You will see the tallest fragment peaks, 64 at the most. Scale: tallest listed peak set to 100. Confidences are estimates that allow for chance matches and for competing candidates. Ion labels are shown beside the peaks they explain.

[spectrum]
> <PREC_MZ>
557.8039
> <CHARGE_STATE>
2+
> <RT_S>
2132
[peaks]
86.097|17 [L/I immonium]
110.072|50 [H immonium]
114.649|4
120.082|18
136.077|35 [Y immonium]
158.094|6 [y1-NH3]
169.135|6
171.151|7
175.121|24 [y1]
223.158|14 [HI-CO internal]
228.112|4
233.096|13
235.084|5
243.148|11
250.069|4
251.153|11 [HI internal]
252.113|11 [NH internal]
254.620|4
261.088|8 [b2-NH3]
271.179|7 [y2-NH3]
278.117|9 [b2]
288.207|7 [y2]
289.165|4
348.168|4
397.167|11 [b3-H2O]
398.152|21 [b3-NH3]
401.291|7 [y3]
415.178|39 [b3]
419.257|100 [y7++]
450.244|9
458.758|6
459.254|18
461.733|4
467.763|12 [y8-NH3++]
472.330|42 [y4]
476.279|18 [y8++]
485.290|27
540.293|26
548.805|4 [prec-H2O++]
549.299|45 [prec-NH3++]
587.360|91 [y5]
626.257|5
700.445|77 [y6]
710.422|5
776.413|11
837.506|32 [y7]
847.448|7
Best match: YNHIDALLR
Estimated probability: 0.99
Not ruled out: nothing close
Modified residues: none | Mass error: +0.1 ppm | Explained intensity: 78% | Cleavages seen: 8 of 8 | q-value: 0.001 | Precursor neutral mass: 1113.593 Da | Peptide ends: one end was not made by the enzyme | Order not fixed by the main ion series: none

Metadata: The sample is from Arabidopsis thaliana. Sample details: material: seedlings; time: 1 week old; genotype: gyf-1 complemented with pGYF1-GYF1-GFP; treatment: GFP-Trap pull-down; extract: GFP-Trap immunoprecipitate, on-bead digest. The proteins had been digested by trypsin. Spectra from Orbitrap Eclipse, fragmentation method HCD.